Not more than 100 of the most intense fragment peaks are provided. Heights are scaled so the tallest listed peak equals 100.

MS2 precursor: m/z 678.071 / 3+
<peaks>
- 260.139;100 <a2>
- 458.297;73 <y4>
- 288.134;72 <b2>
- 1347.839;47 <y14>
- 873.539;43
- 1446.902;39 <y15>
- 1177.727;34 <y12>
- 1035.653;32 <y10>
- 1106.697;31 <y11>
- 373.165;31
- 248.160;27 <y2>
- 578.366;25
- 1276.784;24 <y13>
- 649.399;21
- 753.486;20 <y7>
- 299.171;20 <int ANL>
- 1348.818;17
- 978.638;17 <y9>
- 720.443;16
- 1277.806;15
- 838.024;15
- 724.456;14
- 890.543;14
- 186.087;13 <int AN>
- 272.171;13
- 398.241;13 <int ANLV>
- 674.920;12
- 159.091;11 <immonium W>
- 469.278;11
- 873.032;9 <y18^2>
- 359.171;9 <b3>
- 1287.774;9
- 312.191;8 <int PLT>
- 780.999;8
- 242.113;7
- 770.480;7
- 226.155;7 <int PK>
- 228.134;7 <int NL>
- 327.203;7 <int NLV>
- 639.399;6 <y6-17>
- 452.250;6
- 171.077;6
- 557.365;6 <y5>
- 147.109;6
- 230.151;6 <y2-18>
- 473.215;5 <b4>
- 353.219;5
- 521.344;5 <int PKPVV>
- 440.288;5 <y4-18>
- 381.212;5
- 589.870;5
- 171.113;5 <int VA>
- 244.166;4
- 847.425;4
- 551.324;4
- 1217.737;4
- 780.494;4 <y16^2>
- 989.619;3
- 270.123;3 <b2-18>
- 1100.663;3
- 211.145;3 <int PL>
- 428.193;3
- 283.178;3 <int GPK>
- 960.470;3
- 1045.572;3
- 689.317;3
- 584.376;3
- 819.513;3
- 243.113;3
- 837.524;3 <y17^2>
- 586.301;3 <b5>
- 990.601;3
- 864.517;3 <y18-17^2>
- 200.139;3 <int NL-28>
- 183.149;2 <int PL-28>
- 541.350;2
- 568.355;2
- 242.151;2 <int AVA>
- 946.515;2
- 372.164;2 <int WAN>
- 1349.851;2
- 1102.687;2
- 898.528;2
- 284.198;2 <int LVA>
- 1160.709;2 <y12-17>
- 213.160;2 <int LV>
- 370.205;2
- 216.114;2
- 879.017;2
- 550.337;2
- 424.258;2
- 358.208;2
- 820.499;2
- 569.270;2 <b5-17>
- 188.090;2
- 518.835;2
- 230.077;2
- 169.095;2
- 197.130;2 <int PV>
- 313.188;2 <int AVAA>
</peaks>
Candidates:
  TWANLVAVAAGPKPVVPLTK - 99%
Formula: C96H158N24O24
Bond coverage: 14 of 19
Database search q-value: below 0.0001
From protein: Uncharacterized protein (SMACR_01977, A0A8S8ZPR4)
Residues: 323-342
Organism: Sordaria macrospora
Neutral mass: 2031.191 Da
Residues the ladder does not order: T1-W2, P12-K13, P14-V15, P17-L18, T19-K20

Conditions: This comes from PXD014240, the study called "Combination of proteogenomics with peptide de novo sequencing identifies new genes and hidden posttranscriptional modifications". Sample from Sordaria macrospora. Sample conditions: strain: R19027 (wild type); genotype: wild type; genome: PRJNA391581; material: mycelium; time: 7 days; medium: BMM liquid medium; method: trypsin digestion, pH 8. Digest: trypsin.